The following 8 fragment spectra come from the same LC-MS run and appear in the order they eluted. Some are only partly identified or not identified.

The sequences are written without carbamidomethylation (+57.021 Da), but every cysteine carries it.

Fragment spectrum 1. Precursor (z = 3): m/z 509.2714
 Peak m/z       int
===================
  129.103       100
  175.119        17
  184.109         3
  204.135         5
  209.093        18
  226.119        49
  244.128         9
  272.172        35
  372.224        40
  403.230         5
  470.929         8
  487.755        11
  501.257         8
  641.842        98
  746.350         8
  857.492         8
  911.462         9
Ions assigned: 204.135: y2, 372.224: y4, 857.492: y9, 641.842: y14^2, 470.929: y15^3, 244.128: b2, 911.462: b10, 129.103: y1-18, 226.119: b2-18
Best hit: DKPDAAAGGKKDPAGK (90%)
Formula: C64H108N20O23

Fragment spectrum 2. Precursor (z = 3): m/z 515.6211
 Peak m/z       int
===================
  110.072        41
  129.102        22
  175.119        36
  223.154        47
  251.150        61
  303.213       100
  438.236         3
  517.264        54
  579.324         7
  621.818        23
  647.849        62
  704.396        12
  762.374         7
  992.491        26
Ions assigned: 175.119: y1, 303.213: y2, 579.324: y11^2, 647.849: y12^2, 704.396: y13^2, 251.150: b2, 621.818: b12^2, 223.154: a2, 110.072: immonium H
Best hit: HLHAALRGDGVDKR (90%)
Formula: C65H109N25O19

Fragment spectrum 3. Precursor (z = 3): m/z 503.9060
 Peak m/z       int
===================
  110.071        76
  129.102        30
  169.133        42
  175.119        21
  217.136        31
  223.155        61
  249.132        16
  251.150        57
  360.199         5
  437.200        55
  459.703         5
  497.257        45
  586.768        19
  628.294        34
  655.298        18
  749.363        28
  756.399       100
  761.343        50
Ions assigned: 175.119: y1, 360.199: y3, 497.257: y4, 249.132: y4^2, 628.294: y5, 586.768: y10^2, 437.200: y11^3, 110.071: immonium H
Best hit: VTHGMEQVMHNAR (99%)
Formula: C61H100N22O19S2

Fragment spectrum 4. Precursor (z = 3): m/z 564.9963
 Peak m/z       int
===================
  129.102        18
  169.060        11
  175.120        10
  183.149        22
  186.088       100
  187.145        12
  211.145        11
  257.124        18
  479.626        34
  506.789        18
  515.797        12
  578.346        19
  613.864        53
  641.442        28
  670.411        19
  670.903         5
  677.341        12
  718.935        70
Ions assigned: 175.120: y1, 641.442: y5, 578.346: y11^2, 613.864: y12^2, 670.411: y13^2, 718.935: y14^2, 479.626: y14^3, 186.088: b2, 257.124: b3, 169.060: b2-17, 183.149: int PL-28, 211.145: int PL
Best hit: ANAPLASADGLAPLKKR (90%)
Formula: C74H129N23O22

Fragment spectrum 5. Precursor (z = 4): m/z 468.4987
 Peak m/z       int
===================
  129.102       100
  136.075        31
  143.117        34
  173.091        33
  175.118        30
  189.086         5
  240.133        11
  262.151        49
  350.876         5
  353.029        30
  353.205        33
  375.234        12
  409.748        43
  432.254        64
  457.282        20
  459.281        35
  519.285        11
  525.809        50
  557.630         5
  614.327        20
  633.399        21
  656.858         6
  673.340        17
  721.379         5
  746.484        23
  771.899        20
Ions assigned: 175.118: y1, 457.282: y7^2, 525.809: y8^2, 350.876: y8^3, 656.858: y10^2, 721.379: y11^2, 771.899: y12^2, 557.630: y13^3, 173.091: a2
Best hit: AEKTEFDHLQEVIRR (99%)
Formula: C81H131N25O26

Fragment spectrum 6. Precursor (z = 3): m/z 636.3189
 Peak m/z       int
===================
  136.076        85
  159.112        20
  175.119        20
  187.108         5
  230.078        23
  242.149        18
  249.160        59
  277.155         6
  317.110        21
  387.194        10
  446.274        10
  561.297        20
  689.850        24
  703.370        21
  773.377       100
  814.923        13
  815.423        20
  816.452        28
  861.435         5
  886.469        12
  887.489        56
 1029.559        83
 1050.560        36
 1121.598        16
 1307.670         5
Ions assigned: 175.119: y1, 703.370: y6, 816.452: y7, 887.489: y8, 1050.560: y9, 1121.598: y10, 561.297: y10^2, 1307.670: y12, 689.850: y13^2, 187.108: b2, 159.112: a2, 230.078: int ND, 317.110: int SND, 136.076: immonium Y
Best hit: VSNDLADAAYALDADKVR (99%)
Formula: C81H131N23O30

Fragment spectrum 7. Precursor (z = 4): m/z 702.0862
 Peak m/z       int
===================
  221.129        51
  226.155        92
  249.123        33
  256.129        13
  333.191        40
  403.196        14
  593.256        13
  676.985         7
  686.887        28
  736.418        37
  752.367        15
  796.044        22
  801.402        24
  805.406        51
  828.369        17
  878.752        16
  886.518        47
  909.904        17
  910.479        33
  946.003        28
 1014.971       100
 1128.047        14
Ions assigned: 333.191: y2, 801.402: y6, 828.369: y15^2, 909.904: y16^2, 1014.971: y18^2, 676.985: y18^3, 256.129: b3-18, 403.196: b4-18
Best hit: TATFMPKPLYGDNGSGMHVHMSIWK (30%); or TATFMPKPLYGDNGSGMHVHMSLWK (30%)
Mass alone cannot separate the I and L versions.

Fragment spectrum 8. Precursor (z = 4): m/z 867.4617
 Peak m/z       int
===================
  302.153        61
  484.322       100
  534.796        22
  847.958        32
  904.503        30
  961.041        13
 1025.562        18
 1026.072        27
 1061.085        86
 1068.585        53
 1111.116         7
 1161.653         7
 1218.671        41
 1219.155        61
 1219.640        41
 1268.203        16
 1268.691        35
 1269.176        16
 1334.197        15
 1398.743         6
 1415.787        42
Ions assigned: 484.322: y4, 1068.585: y9, 534.796: y9^2, 1415.787: y12, 847.958: y15^2, 904.503: y16^2, 961.041: y17^2, 1025.562: y18^2, 1061.085: y19^2, 1218.671: y22^2, 1268.203: y23^2, 302.153: b3, 1398.743: y12-17, 1026.072: y18^2 M+1
Best hit: LGMLGSIEMVDTVAELLAAHPHLPLVCDPVLR (90%)
Formula: C154H256N40O44S3

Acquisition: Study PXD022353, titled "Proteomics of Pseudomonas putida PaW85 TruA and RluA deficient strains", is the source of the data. This sample is of Pseudomonas putida KT2440 origin. Sample details: strain: PaW85 (KT2440 isogenic); material: whole cells; genotype: wild type; medium: M9 glucose + casamino acids; time: mid-log phase. Proteins were proteolysed with trypsin. MS/MS acquired on LTQ Orbitrap XL.